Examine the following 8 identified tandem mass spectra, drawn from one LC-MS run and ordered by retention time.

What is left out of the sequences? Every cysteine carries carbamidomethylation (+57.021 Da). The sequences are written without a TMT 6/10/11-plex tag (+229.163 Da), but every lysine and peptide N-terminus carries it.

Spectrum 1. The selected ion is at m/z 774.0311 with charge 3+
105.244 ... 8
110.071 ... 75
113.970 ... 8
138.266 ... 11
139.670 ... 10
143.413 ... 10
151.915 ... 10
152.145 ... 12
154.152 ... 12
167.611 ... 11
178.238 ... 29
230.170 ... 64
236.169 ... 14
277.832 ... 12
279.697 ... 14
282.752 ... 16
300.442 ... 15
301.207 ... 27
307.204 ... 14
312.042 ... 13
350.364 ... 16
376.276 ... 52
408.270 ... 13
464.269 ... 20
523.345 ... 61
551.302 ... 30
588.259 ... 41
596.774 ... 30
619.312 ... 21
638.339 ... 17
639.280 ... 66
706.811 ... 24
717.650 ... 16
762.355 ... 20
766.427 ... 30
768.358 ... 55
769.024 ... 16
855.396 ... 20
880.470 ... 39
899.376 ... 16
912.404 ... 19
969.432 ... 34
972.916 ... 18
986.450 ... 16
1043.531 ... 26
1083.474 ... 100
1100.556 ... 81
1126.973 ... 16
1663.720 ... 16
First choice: AYSSCGGGNHGYNNEFK
Chance of being right: 0.99
Other possibilities: none found
Calculated mass: 2319.0744 Da
Intensity explained: 66%
Backbone bonds with an ion: 14 of 16
Measured neutral mass: 2319.071 Da
Interpreted peaks:
110.07,imm. H
230.17,tag ion
301.21,b1
376.28,y1
464.27,b2
523.35,y2
551.30,b3
619.31,y8^2
638.34,b4
639.28,b11^2
766.43,y4
768.36,prec-NH3^3
855.40,b6
880.47,y5
899.38,b15^2
912.40,b7
969.43,b8
972.92,b16^2
1043.53,y6
1083.47,b9
1100.56,y7

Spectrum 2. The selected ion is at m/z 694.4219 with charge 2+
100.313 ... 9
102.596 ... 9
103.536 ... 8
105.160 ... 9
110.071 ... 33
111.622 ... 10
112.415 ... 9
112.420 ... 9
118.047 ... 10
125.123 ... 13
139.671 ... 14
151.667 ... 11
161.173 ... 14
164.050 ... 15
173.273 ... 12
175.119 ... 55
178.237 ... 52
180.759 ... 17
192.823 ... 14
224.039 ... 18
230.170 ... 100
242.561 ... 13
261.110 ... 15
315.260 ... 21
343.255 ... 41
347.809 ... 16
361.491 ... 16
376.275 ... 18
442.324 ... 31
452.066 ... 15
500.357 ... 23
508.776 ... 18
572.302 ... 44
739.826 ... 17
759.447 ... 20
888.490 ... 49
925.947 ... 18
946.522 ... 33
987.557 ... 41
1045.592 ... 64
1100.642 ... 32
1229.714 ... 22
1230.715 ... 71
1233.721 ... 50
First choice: IVTSEEVILR
Chance of being right: 0.99
Other possibilities: none found
Calculated mass: 1386.8285 Da
Intensity explained: 45%
Backbone bonds with an ion: 7 of 9
Measured neutral mass: 1386.829 Da
Interpreted peaks:
175.12,y1
230.17,tag ion
315.26,a1
343.26,b1
442.32,b2
500.36,y4
759.45,b5
888.49,b6
946.52,y8
987.56,b7
1045.59,y9
1100.64,b8

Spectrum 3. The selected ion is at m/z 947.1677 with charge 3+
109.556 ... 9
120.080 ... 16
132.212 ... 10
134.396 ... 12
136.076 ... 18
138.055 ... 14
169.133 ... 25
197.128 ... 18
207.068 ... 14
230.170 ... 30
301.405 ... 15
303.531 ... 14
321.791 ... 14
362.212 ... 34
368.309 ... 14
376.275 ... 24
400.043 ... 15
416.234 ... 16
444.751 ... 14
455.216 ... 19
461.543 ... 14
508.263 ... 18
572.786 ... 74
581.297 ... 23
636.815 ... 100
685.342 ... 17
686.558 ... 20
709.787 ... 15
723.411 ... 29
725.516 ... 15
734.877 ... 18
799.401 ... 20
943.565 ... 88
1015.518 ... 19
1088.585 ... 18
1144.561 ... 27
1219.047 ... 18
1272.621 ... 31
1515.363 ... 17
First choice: VWAHYEEQPVEEVAPVLEEK
Chance of being right: 0.90
Other possibilities: none found
Calculated mass: 2838.4846 Da
Intensity explained: 66%
Backbone bonds with an ion: 9 of 19
Measured neutral mass: 2838.481 Da
Interpreted peaks:
136.08,imm. Y
169.13,internal PV-CO
197.13,internal PV
230.17,tag ion
362.21,b4^2
376.28,y1
455.22,internal PVEE
508.26,b6^2
572.79,b7^2
636.82,b8^2
685.34,b9^2
723.41,b4
734.88,b10^2
799.40,b11^2
943.57,y6
1015.52,b6
1144.56,b7
1272.62,b8

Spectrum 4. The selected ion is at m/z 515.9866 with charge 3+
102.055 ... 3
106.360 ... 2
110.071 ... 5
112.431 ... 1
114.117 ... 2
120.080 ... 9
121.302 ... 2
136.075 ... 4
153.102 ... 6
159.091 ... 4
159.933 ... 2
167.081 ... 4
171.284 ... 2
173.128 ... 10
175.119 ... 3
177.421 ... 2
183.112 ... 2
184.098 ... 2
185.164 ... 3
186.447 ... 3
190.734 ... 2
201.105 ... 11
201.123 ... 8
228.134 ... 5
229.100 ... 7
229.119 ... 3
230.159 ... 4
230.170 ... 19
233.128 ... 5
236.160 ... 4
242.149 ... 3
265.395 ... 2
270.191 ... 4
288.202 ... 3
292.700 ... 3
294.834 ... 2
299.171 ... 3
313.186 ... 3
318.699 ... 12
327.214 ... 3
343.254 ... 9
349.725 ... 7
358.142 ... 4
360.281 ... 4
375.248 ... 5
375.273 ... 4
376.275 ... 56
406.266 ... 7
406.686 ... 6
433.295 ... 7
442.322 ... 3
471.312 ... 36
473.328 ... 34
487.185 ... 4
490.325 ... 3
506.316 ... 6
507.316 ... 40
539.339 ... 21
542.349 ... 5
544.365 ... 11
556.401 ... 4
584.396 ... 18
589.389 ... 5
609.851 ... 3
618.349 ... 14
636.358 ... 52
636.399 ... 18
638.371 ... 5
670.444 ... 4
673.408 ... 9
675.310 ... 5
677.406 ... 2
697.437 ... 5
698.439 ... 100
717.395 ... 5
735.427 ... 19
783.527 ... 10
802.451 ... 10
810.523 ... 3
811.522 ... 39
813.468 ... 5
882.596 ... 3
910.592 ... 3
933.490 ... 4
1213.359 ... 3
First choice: LQLNLVEMK
Chance of being right: 0.99
Other possibilities: none found
Calculated mass: 1544.9366 Da
Intensity explained: 56%
Backbone bonds with an ion: 8 of 8
Measured neutral mass: 1544.938 Da
Interpreted peaks:
102.06,imm. E
201.12,internal VE-CO
228.13,internal LN
229.12,internal VE
230.17,tag ion
242.15,internal QL
343.25,b1
376.28,y1
471.31,b2
507.32,y2
556.40,a3
584.40,b3
618.35,y3-H2O
636.36,y3
670.44,a4
698.44,b4
735.43,y4
783.53,a5
811.52,b5
882.60,a6
910.59,b6

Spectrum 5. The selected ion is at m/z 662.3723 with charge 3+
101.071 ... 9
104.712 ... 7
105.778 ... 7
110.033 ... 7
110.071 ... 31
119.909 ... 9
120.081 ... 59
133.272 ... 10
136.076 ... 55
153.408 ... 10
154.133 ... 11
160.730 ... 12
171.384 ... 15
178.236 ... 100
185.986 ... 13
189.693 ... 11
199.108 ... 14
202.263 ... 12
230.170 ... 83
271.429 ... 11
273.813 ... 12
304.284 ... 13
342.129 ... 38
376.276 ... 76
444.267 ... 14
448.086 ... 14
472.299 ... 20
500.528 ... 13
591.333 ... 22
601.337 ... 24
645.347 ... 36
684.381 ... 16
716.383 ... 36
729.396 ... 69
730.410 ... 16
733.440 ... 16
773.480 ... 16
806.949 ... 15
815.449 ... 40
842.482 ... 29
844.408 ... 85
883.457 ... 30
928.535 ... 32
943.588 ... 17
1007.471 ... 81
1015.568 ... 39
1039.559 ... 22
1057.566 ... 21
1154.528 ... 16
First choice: LEEQLQSLVAFVHSR
Chance of being right: 0.99
Other possibilities: none found
Calculated mass: 1984.0945 Da
Intensity explained: 40%
Backbone bonds with an ion: 9 of 14
Measured neutral mass: 1984.095 Da
Interpreted peaks:
101.07,imm. Q
110.07,imm. H
120.08,imm. F
230.17,tag ion
472.30,b2
601.34,b3
645.35,y5
716.38,y6
729.40,b4
815.45,y7
842.48,b5
928.54,y8
1015.57,y9
1039.56,b7-H2O
1057.57,b7

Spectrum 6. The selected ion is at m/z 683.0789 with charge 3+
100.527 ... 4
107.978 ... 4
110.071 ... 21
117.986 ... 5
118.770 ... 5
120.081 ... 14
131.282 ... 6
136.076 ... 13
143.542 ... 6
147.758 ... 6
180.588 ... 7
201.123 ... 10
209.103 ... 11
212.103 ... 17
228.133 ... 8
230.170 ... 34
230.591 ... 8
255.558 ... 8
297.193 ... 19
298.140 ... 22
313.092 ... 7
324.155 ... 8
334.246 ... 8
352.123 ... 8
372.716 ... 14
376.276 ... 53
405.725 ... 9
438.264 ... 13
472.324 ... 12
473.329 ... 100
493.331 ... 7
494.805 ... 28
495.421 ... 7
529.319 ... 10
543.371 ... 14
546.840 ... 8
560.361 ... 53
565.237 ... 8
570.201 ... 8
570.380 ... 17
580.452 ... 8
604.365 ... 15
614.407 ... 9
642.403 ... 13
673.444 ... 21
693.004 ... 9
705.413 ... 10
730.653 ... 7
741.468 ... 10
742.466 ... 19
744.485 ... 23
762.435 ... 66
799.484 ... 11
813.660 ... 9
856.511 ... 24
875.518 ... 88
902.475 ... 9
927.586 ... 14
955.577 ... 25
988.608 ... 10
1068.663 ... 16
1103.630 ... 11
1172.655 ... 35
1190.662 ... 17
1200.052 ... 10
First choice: QFVTGIIDSLAISPK
Chance of being right: 0.99
Other possibilities: none found
Calculated mass: 2046.2131 Da
Intensity explained: 51%
Backbone bonds with an ion: 12 of 14
Measured neutral mass: 2046.215 Da
Interpreted peaks:
120.08,imm. F
201.12,internal VT
230.17,tag ion
376.28,y1
473.33,y2
560.36,y3
604.37,b3
673.44,y4
705.41,b4
744.49,y5
762.44,b5
875.52,b6
988.61,b7
1103.63,b8
1172.66,b9-H2O
1190.66,b9

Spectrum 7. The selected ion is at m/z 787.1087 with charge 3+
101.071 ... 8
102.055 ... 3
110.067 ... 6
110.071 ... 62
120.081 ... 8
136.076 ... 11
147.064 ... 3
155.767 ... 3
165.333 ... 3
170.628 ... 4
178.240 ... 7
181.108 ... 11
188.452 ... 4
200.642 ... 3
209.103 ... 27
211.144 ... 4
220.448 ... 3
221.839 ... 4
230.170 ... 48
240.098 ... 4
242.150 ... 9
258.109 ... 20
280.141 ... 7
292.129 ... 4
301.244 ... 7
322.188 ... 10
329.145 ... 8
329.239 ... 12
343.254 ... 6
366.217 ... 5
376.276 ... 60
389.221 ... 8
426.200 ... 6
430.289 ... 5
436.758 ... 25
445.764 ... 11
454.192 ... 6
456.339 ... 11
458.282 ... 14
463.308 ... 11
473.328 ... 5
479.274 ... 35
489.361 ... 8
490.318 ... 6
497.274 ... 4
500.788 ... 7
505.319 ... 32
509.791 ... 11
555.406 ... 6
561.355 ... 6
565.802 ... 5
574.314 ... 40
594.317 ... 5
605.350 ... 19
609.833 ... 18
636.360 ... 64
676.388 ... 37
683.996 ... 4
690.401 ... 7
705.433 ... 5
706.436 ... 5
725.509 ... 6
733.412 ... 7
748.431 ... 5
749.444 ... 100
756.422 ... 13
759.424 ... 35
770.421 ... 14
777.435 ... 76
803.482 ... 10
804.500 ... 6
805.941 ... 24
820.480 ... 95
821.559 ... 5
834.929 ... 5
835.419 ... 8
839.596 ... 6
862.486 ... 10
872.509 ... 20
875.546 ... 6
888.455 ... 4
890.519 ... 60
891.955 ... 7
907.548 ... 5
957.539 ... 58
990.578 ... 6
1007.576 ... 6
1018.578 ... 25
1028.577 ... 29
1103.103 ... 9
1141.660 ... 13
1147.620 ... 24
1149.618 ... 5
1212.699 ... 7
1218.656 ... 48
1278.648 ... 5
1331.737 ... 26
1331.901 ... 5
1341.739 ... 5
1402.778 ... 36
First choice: VEFATLQEALAHALMEK
Chance of being right: 0.99
Other possibilities: none found
Calculated mass: 2358.3023 Da
Intensity explained: 75%
Backbone bonds with an ion: 16 of 16
Measured neutral mass: 2358.304 Da
Interpreted peaks:
101.07,imm. Q
102.06,imm. E
110.07,imm. H
120.08,imm. F
181.11,internal AH-CO
209.10,internal AH
230.17,tag ion
240.10,internal QE-H2O
242.15,internal LQ
258.11,internal QE
280.14,internal AHA
301.24,a1
322.19,internal LAH
329.15,internal QEA
329.24,b1
366.22,y4-H2O^2
376.28,y1
430.29,a2
458.28,b2
479.27,y6^2
505.32,y2
605.35,b3
636.36,y3
676.39,b4
749.44,y4
759.42,b5-H2O
770.42,b12^2
777.44,b5
805.94,b13^2
820.48,y5
862.49,b14^2
872.51,b6-H2O
890.52,b6
957.54,y6
990.58,a7
1018.58,b7
1028.58,y7
1141.66,y8
1147.62,b8
1212.70,y9
1218.66,b9
1331.74,b10
1341.74,y10
1402.78,b11

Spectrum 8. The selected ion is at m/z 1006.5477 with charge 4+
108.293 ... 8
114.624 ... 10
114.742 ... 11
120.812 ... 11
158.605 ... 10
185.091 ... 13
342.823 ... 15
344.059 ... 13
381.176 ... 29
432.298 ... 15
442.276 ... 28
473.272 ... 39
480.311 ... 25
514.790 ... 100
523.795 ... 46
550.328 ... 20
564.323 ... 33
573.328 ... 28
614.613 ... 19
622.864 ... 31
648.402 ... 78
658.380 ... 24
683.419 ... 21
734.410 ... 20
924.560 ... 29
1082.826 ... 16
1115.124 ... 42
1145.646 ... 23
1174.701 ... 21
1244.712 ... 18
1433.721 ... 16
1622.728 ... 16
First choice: LHPAPEATVVATCAFPSVQAAVDSTVHILQAAVPVAR
Chance of being right: 0.90
Other possibilities: none found
Calculated mass: 4022.1614 Da
Intensity explained: 72%
Backbone bonds with an ion: 12 of 36
Measured neutral mass: 4022.162 Da
Interpreted peaks:
185.09,internal PS
442.28,y4
473.27,b7^2
480.31,b2
514.79,b8-H2O^2
523.80,b8^2
564.32,b9-H2O^2
573.33,b9^2
622.86,b10^2
648.40,b4
658.38,b11^2
683.42,y7
924.56,y9
1115.12,y22^2
1145.65,b9
1174.70,y11
1244.71,b10

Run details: Sample from Felis catus. The sample: material: kidney medulla. Digest: trypsin. The instrument was Orbitrap Fusion Lumos.